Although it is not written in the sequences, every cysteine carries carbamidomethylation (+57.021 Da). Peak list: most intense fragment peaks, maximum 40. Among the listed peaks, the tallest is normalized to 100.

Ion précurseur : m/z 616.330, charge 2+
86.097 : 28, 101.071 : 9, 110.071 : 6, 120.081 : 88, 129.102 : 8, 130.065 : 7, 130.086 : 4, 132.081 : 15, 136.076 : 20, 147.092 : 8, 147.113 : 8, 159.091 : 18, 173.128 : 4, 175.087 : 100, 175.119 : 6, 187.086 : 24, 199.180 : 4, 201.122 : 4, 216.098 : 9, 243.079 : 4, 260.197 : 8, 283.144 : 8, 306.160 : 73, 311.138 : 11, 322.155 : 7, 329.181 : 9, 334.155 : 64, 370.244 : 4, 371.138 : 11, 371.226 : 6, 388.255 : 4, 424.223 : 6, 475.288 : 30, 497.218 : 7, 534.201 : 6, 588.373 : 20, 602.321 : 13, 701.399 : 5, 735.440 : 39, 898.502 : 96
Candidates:
  FWYFISQLK - 99%
Modified residues: none; Calculated mass: 1230.6437 Da; Explained intensity: 73%; Bond coverage: 7 of 8; Protein: 60S ribosomal protein L18a (NEMVEDRAFT_v1g163400, A7RW50); Taxon: Nematostella vectensis; Order not shown by the fragments: F1-W2
What each peak is: y7+ = 898.502, imm(F) = 120.081, a2+ = 306.160, b2+ = 334.155, y6+ = 735.440, y4+ = 475.288, imm(L/I) = 86.097, imm(Y) = 136.076, y5+ = 588.373, imm(W) = 159.091, internal-YF = 311.138, imm(Q) = 101.071, internal-SQ = 216.098, internal-ISQ = 329.181, y1+ = 147.113, y2+ = 260.197, y1-H2O+ = 129.102, internal-YF-CO = 283.144, b3+ = 497.218, internal-YFI = 424.223, y3-NH3+ = 371.226, internal-IS = 201.122, internal-IS-CO = 173.128, y3+ = 388.255, y3-H2O+ = 370.244, y1-NH3+ = 130.086

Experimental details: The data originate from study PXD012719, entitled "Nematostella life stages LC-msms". Organism of origin: Nematostella vectensis. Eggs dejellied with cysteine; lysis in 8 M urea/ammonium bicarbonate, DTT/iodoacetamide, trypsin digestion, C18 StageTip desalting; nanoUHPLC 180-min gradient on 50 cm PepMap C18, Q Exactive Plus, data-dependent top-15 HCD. Enzyme: trypsin. Multiply charged fragments may be listed at their singly charged m/z, since the data were charge-deconvoluted.